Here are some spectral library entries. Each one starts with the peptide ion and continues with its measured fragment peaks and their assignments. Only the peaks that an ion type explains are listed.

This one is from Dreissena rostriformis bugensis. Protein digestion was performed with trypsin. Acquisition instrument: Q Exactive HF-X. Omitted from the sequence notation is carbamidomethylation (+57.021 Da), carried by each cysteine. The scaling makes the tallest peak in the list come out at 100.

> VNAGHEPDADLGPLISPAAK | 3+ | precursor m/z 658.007
129.102	77	y1-H2O
143.118	28	internal-LG-CO
147.113	32	y1
155.081	28	internal-GP
171.113	21	internal-LG
183.149	100	internal-PL-CO
211.144	47	internal-PL
386.240	90	y4
398.749	58	y8²⁺
473.272	78	y5
479.234	21	b5
586.356	84	y6
608.278	73	b6
699.441	43	y7
796.493	69	y8
853.517	49	y9
1006.420	72	b10
1176.525	23	b12
Chance of being right: 0.98